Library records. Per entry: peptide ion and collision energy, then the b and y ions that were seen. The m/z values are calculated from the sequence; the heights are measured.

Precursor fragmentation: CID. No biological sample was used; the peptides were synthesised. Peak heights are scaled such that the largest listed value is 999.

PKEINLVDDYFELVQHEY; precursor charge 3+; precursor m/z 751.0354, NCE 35
(311.124 30) [y2]; (394.701 20) [y6 2+]; (397.742 20) [b7 2+]
(448.183 220) [y3]; (455.256 40) [b8 2+]; (459.222 10) [y7 2+]
(468.282 10) [b4]; (512.769 80) [b9 2+]; (532.756 60) [y8 2+]
(576.241 230) [y4]; (582.325 40) [b5]; (594.301 100) [b10 2+]
(614.288 20) [y9 2+]; (667.835 90) [b11 2+]; (675.310 490) [y5]
(695.409 70) [b6]; (729.315 20) [y11 2+]; (732.356 190) [b12 2+]
(778.849 10) [y12 2+]; (788.394 500) [y6]; (794.477 60) [b7]
(838.432 350) [b14 2+]; (902.462 360) [b15 2+]; (909.504 50) [b8]
(917.436 240) [y7]; (970.991 609) [b16 2+]; (1024.531 40) [b9]
(1035.513 999) [b17 2+]; (1064.505 140) [y8]; (1187.594 70) [b10]
(1227.568 20) [y9]; (1334.663 20) [b11]; (1342.595 10) [y10]
(1457.622 20) [y11]; (1463.705 20) [b12]

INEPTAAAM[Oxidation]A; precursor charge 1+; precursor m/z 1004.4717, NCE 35
(308.127 20) [y3]; (357.177 20) [b3]; (379.165 30) [y4]
(450.202 80) [y5]; (454.230 30) [b4]; (551.249 40) [y6]
(555.277 40) [b5]; (626.314 220) [b6]; (648.302 999) [y7]
(697.352 659) [b7]; (768.389 679) [b8]; (777.345 240) [y8]
(891.388 50) [y9]; (915.424 869) [b9]

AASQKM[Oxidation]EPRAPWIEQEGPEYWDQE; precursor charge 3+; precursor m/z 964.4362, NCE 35
(391.146 60) [y3]; (430.203 30) [b8 2+]; (508.253 40) [b9 2+]
(543.772 90) [b10 2+]; (577.225 110) [y4]; (592.298 10) [b11 2+]
(633.302 30) [b6]; (685.338 240) [b12 2+]; (740.289 150) [y5]
(741.880 639) [b13 2+]; (762.345 90) [b7]; (806.401 500) [b14 2+]
(859.398 20) [b8]; (869.331 20) [y6]; (870.430 470) [b15 2+]
(934.952 829) [b16 2+]; (1011.989 40) [b18 2+]; (1023.405 400) [y8]
(1065.482 80) [y17 2+]; (1076.510 639) [b19 2+]; (1086.536 30) [b10]
(1130.003 20) [y18 2+]; (1152.448 150) [y9]; (1158.042 999) [b20 2+]
(1203.521 30) [y19 2+]; (1251.081 839) [b21 2+]; (1267.568 40) [y20 2+]
(1280.507 140) [y10]; (1308.595 579) [b22 2+]; (1372.624 120) [b23 2+]
(1375.114 60) [y22 2+]; (1409.549 180) [y11]; (1410.632 130) [y23 2+]
(1522.633 70) [y12]; (1805.765 30) [y14]

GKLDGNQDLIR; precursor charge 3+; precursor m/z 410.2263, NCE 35
(175.119 200) [y1]; (186.124 200) [b2]; (201.147 94) [y3 2+]
(258.661 47) [y4 2+]; (288.203 917) [y2]; (293.153 118) [b6 2+]
(299.208 71) [b3]; (322.690 294) [y5 2+]; (357.182 823) [b7 2+]
(379.711 47) [y6 2+]; (401.287 987) [y3]; (414.235 82) [b4]
(465.736 59) [y8 2+]; (471.256 317) [b5]; (516.314 999) [y4]
(522.278 106) [y9 2+]; (527.780 118) [b10 2+]; (585.299 141) [b6]
(586.325 71) [y10 2+]; (644.373 94) [y5]; (713.358 47) [b7]
(828.385 59) [b8]

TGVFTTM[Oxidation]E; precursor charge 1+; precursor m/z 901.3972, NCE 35
(295.096 174) [y2]; (396.144 500) [y3]; (405.213 33) [b4]
(497.191 597) [y4]; (506.261 98) [b5]; (607.309 293) [b6]
(644.260 999) [y5]; (743.328 217) [y6]; (754.344 434) [b7]
(800.349 109) [y7]